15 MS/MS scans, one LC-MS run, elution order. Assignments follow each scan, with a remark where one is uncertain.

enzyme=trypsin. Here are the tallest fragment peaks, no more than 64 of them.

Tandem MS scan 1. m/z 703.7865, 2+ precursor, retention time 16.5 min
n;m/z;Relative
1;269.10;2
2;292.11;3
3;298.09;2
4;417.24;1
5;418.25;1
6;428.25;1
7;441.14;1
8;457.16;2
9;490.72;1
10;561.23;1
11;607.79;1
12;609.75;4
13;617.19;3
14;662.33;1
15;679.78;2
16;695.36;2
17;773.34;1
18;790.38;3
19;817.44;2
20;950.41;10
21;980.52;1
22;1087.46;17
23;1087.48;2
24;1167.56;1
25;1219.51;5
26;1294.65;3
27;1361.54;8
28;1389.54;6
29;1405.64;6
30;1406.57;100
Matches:
  (cam)-MMHC(cam)QNMLER (speculative, 35%)
  other (fair, 65%)
Identified fragments:
1406.57 → parent+
950.41 → y7+
609.75 → y9++
790.38 → y6+
292.11 → a2+
617.19 → b4+
1087.48 → y8+
457.16 → b3+
773.34 → y6-NH3+
417.24 → y3+
662.33 → y5+

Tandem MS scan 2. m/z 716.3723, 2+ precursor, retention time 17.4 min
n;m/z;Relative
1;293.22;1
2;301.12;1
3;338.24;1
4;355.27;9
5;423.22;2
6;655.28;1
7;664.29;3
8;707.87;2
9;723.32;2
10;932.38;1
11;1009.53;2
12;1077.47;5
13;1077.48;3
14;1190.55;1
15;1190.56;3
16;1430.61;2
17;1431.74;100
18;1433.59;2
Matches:
  KILPEQQGDFEK (good, 90%)
Identified fragments:
1431.74 → parent+
355.27 → b3+
1077.48 → y9+
1190.56 → y10+
423.22 → y3+
707.87 → parent-NH3++
723.32 → y6+
1009.53 → b9+
338.24 → b3-NH3+

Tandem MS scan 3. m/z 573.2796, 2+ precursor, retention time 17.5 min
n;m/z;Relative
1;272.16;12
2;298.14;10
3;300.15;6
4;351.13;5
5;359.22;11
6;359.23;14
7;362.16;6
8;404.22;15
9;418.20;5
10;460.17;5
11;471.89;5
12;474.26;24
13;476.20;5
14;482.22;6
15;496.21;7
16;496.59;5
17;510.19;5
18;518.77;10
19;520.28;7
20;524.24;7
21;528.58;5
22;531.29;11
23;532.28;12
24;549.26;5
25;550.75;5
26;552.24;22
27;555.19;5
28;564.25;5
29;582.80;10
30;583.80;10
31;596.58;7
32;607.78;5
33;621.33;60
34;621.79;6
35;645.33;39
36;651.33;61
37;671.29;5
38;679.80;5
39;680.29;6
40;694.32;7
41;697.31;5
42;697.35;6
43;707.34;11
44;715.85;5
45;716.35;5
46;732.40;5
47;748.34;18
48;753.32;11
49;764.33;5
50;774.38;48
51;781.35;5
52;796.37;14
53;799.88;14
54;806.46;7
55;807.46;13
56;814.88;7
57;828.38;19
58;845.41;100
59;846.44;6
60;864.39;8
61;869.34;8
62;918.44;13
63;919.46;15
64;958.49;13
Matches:
  DAIAENLNER selected as M+1 (firm, 99%)
Identified fragments:
845.41 → y7+
774.38 → y6+
645.33 → y5+
828.38 → y7-NH3+
958.49 → y8+
272.16 → a3+
531.29 → y4+
482.22 → b5-H2O+
300.15 → b3+
418.20 → y3+

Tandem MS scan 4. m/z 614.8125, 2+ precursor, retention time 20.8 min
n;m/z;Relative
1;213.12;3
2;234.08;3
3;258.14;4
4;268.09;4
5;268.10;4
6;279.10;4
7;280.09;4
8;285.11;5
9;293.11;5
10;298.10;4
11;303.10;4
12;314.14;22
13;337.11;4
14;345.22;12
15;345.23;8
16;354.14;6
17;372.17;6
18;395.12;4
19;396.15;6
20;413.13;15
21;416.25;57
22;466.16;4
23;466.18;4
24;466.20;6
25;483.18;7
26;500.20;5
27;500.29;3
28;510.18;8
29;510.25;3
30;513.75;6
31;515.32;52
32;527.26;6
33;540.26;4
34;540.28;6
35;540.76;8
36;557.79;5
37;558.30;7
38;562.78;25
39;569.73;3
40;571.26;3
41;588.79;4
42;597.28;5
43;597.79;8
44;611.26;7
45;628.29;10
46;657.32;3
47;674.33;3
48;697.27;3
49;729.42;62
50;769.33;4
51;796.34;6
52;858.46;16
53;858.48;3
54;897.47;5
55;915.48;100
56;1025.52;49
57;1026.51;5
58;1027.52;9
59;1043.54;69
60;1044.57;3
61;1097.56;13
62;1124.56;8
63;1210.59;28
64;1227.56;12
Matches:
  NAQGEDVVAGIR (firm, 99%)
Identified fragments:
915.48 → y9+
1043.54 → y10+
729.42 → y7+
416.25 → y4+
515.32 → y5+
1025.52 → y10-H2O+
314.14 → b3+
858.46 → y8+
1097.56 → y11-NH3+
345.22 → y3+
483.18 → b5-NH3+
796.34 → b8-NH3+
513.75 → y10-NH3++
354.14 → b4-NH3+
897.47 → y9-H2O+
500.20 → b5+
557.79 → y11++
1026.51 → y10-NH3+
697.27 → b7-NH3+

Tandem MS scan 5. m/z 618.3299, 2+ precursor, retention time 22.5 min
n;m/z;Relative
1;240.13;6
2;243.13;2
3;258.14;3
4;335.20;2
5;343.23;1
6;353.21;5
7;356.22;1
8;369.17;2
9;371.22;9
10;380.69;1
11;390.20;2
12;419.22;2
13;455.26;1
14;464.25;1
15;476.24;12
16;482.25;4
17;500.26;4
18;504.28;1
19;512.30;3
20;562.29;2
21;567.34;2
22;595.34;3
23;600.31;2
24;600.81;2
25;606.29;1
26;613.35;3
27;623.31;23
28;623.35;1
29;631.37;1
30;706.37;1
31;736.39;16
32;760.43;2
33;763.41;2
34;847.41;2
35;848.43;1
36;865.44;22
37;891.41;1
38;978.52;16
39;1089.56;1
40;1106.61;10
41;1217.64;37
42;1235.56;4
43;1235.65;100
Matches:
  EKIELKGDGPK and a sodium ion in place of a proton (+21.982 Da), position not fixed by the fragments (fair, 65%)
  EKEILKGDGPK with a sodium ion in place of a proton (+21.982 Da) (unlocalised) (speculative, 5%)
  other (speculative, 30%)
The peaks leave doubt about the order of one residue pair.
Identified fragments for the leading candidate:
1235.65 → parent+
623.31 → y6+
865.44 → y8+
736.39 → y7+
978.52 → y9+
1106.61 → y10+
371.22 → b3+
353.21 → b3-H2O+
482.25 → b4-H2O+
500.26 → b4+
595.34 → b5-H2O+
613.35 → b5+
847.41 → y8-H2O+
356.22 → internal IEL
848.43 → y8-NH3+
606.29 → y6-NH3+
1089.56 → b10+
343.23 → a3+

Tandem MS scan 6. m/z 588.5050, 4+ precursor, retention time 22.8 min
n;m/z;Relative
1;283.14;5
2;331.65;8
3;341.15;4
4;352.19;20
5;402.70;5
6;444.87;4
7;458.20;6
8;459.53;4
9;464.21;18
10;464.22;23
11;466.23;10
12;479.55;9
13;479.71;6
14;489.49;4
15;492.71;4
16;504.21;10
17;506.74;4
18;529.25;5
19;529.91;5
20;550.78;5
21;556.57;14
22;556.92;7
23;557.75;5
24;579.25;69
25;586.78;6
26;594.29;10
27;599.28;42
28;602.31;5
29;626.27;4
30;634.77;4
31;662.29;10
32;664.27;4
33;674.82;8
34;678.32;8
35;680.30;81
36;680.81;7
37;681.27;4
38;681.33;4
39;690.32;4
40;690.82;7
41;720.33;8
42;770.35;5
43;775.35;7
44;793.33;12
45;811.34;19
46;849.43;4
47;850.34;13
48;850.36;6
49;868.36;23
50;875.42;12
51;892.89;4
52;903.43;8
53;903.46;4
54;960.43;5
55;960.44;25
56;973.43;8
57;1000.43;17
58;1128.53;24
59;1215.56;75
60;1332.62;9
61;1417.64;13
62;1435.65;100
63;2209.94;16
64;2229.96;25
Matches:
  TLHPDNM(cam)AAGPASYGMTDTMGR (speculative, 35%)
  other (fair, 65%)
Identified fragments:
680.30 → y6+
1215.56 → b12-H2O+
579.25 → y5+
464.22 → y4+
868.36 → y8+
352.19 → b3+
811.34 → y7+
1000.43 → y19++
793.33 → y7-H2O+
662.29 → y6-H2O+
331.65 → y6-H2O++
678.32 → b6+
850.36 → y8-H2O+
634.77 → y12-H2O++

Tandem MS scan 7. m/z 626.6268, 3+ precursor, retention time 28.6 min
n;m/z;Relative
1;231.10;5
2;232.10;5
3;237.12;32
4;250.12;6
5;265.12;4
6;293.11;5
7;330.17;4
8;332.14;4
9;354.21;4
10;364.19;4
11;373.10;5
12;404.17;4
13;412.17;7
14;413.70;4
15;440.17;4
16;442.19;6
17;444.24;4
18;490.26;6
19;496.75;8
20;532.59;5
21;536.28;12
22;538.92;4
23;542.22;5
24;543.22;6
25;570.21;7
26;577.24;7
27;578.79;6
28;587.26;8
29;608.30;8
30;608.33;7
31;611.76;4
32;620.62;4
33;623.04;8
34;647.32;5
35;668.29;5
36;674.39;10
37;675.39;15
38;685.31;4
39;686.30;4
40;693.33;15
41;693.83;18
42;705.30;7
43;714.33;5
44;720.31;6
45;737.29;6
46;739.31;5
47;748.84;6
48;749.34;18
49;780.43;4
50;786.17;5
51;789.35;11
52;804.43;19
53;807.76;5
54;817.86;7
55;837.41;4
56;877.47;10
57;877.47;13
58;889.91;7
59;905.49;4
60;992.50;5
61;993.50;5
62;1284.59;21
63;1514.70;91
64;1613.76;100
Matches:
  TYVETEYDPYKNEVK (firm, 99%)
Identified fragments:
1613.76 → y13+
1514.70 → y12+
237.12 → a2+
1284.59 → y10+
693.83 → y11++ M+1
749.34 → y12-NH3++
693.33 → y11++
877.47 → y7+
496.75 → y8++
705.30 → b6-H2O+
748.84 → y12-H2O++
993.50 → y8+ M+1
231.10 → internal ET
992.50 → y8+
293.11 → internal EY
364.19 → b3+
265.12 → b2+
780.43 → y6+
620.62 → parent-H2O+++
686.30 → b11-H2O++

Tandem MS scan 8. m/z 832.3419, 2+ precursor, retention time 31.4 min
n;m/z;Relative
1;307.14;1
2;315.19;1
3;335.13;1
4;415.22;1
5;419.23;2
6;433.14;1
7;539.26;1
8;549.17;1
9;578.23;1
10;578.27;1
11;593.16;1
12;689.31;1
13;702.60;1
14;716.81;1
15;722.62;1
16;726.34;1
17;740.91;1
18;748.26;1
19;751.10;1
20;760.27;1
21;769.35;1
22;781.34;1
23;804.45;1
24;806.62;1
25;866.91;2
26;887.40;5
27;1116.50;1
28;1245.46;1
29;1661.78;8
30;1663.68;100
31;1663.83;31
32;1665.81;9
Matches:
  AC(cam)GMEDLSDHEIMR (fair, 75%)
  other (speculative, 25%)
Identified fragments:
887.40 → y7+
1245.46 → b11+
549.17 → b5+
716.81 → y12++

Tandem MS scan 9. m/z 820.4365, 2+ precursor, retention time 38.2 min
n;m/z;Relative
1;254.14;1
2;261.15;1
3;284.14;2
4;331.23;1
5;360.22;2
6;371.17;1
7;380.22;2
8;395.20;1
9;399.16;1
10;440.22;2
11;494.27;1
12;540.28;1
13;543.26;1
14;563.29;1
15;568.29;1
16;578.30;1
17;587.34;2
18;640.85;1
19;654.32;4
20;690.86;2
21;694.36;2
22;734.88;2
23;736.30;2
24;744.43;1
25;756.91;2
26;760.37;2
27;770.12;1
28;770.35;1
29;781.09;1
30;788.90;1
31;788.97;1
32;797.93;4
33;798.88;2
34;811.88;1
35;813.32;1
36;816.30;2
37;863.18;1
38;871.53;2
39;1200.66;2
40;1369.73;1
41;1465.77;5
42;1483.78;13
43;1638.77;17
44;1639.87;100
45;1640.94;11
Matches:
  (cam)-VPWVDDKGVVQVNK (tentative, 40%)
  other (tentative, 60%)
Identified fragments:
1639.87 → parent+
1483.78 → y13+
1465.77 → y13-H2O+
654.32 → b5+
360.22 → y3+
871.53 → y8+
440.22 → b3+
1200.66 → y11+
261.15 → y2+
568.29 → b10-NH3++
1369.73 → y12-NH3+
640.85 → b11++

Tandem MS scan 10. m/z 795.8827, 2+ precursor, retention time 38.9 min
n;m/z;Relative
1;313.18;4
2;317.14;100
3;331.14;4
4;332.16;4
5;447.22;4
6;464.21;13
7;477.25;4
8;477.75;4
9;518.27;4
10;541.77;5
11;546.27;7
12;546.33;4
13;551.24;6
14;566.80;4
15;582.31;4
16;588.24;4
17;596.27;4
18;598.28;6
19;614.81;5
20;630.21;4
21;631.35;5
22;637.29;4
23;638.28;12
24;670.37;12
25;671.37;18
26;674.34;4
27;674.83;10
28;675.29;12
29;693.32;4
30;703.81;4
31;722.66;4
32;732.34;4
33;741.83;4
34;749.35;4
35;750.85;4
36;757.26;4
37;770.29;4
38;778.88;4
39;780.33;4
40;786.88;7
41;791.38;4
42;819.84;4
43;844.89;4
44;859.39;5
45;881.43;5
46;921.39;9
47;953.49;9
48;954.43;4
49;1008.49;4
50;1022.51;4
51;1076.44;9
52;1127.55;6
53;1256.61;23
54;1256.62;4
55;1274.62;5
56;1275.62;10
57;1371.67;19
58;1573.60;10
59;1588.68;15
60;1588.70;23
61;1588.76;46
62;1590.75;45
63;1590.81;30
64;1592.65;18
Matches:
  ELIKGEPDASSFPSGG (good, 90%)
Identified fragments:
317.14 → y4+
1590.75 → parent+
1256.61 → b12-H2O+
1371.67 → b13+
464.21 → y5+
670.37 → b6+
638.28 → y7+
953.49 → b9+
921.39 → y10+
786.88 → parent-H2O++
1127.55 → b11+
551.24 → y6+
1274.62 → b12+
1022.51 → b10-H2O+
477.75 → b9++ M+1
477.25 → b9++
332.16 → internal SFP

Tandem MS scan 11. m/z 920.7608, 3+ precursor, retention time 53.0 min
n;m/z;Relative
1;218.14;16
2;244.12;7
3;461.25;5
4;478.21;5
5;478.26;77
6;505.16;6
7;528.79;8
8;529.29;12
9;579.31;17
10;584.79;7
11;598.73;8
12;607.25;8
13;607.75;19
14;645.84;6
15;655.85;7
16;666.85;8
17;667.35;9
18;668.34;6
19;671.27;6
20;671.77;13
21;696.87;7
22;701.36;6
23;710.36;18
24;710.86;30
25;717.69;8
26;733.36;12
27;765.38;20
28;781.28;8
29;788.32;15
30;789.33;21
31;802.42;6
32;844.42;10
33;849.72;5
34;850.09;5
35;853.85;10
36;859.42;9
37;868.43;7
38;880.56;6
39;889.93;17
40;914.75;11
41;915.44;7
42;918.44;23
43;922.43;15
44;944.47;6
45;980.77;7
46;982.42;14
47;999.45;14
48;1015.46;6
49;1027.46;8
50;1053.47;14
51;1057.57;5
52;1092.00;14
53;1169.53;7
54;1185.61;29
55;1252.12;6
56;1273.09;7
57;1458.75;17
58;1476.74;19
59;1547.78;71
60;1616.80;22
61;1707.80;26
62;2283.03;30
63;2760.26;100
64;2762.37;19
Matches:
  (cam)-GSQFKQPLLEFSGAC(cam)AGC(cam)GETPYAK (speculative, 30%)
  GSQFK(cam)QPLLEFSGAC(cam)AGC(cam)GETPYAK (speculative, 10%)
  other (tentative, 60%)
The fragments leave the site open.
Identified fragments for the leading candidate:
2760.26 → parent+
478.26 → y4+
1547.78 → b14+
710.86 → b12++ M+1
2283.03 → b21+
1185.61 → b10+
1707.80 → b15+
918.44 → b17++
765.38 → y7+
1476.74 → b13+
710.36 → b12++
1458.75 → b13-H2O+
889.93 → b16++
579.31 → y5+
788.32 → y15++
1053.47 → y10+
982.42 → y9+
733.36 → b6+
914.75 → parent-H2O+++
667.35 → b11++ M+1
528.79 → b9++
598.73 → y11-NH3++
607.25 → y11++
666.85 → b11++
584.79 → b10-NH3++
671.27 → y13++
701.36 → b12-H2O++

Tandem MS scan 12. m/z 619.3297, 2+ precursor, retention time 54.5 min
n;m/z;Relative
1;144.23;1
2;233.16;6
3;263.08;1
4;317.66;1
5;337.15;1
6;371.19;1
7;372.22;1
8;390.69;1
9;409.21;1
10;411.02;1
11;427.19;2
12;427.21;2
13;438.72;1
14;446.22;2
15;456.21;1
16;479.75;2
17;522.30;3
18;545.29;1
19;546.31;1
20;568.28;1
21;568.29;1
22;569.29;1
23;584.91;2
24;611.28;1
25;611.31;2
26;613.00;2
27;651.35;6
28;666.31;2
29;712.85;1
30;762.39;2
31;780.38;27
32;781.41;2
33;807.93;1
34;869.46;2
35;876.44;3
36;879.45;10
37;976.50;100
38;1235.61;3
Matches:
  FIPVEELYAR selected as M+1 (firm, 99%)
Identified fragments:
976.50 → y8+
780.38 → y6+
879.45 → y7+
651.35 → y5+
233.16 → a2+
522.30 → y4+
479.75 → y8-H2O++
568.29 → internal PVEEL
409.21 → y3+
545.29 → y9++
390.69 → y6++
317.66 → y5-NH3++

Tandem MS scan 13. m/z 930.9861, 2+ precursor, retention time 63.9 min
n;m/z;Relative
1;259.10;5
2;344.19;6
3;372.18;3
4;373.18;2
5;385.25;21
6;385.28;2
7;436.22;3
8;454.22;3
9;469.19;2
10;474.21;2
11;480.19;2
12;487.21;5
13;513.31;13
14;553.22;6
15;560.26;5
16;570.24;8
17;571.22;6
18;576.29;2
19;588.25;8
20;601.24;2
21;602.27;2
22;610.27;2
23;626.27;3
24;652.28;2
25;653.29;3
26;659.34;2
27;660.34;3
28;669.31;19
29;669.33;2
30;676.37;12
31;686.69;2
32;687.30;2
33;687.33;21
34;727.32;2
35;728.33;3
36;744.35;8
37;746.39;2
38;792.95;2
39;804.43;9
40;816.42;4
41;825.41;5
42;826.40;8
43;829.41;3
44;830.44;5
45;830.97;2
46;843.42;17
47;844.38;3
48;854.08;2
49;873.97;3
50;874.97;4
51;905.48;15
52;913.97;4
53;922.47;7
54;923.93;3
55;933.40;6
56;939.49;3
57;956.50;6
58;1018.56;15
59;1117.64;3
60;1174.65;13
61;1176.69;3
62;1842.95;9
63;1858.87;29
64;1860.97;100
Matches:
  NSGIDTVGVLTQYQPLR (firm, 99%)
Identified fragments:
1860.97 → parent+
687.33 → b7+
385.25 → y3+
669.31 → b7-H2O+
843.42 → b9+
1018.56 → y8+
905.48 → y7+
513.31 → y4+
1174.65 → y10+
676.37 → y5+
804.43 → y6+
826.40 → b9-NH3+
744.35 → b8+
588.25 → b6+
922.47 → parent-NH3++
956.50 → b10+
344.19 → a4+
571.22 → b6-NH3+
825.41 → b9-H2O+
259.10 → b3+
830.44 → y15++
487.21 → b5+
1117.64 → y9+
372.18 → b4+
939.49 → b10-NH3+
873.97 → y16++
659.34 → a7+
727.32 → b8-NH3+
792.95 → y14-H2O++

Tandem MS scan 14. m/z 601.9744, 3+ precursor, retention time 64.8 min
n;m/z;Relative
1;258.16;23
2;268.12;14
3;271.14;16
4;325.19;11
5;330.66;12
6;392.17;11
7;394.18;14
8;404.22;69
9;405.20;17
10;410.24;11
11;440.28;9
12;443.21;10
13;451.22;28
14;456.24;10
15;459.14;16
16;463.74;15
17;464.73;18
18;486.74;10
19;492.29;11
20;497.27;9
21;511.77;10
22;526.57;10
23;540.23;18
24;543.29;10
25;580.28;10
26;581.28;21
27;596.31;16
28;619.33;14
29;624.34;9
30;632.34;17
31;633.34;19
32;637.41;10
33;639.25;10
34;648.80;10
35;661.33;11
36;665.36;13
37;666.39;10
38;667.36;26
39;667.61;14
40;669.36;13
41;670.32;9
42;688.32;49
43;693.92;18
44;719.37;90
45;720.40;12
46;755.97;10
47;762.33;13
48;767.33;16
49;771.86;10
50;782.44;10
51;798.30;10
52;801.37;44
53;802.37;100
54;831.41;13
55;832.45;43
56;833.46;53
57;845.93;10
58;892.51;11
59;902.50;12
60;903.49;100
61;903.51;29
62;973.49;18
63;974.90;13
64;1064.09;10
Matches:
  C(cam)KELGVN(deam)VALSEVWAK (speculative, 25%)
  other (fair, 75%)
Identified fragments:
903.49 → y8+
802.37 → b7+
719.37 → y6+
404.22 → y3+
832.45 → y7+
451.22 → b8++
632.34 → y5+
596.31 → parent-NH3+++
543.29 → b10++
486.74 → b9++
670.32 → b6-NH3+

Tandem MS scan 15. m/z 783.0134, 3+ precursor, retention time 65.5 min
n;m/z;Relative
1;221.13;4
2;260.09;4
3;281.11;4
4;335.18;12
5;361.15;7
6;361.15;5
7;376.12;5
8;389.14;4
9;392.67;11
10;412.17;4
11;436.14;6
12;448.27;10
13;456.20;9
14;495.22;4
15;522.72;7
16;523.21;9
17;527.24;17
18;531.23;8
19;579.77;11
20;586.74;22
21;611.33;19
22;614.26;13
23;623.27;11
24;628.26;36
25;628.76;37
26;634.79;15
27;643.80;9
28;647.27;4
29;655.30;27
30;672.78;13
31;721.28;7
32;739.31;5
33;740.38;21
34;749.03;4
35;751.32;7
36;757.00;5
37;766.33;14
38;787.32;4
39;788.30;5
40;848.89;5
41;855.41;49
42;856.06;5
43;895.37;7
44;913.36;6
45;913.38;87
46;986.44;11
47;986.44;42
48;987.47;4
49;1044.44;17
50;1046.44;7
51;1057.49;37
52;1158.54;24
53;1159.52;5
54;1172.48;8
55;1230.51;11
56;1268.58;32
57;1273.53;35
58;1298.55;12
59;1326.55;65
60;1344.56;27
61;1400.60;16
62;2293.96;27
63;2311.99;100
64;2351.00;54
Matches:
  TPQEAQEEM(ox)QTAMDEYLSTK selected as M+1 (tentative, 45%)
  TPQEAQEEMQTAM(ox)DEYLSTK selected as M+1 (tentative, 45%)
The fragments leave the site open.
Identified fragments for the leading candidate:
913.38 → b8+
855.41 → y7+
986.44 → y8+
1057.49 → y9+
1268.58 → y11-H2O+
655.30 → b6+
1158.54 → y10+
740.38 → y6+
611.33 → y5+
527.24 → b5+
634.79 → y11-H2O++
766.33 → b7-H2O+
335.18 → y3+
579.77 → y10++
448.27 → y4+
456.20 → b4+
643.80 → y11++
895.37 → b8-H2O+
376.12 → internal MDE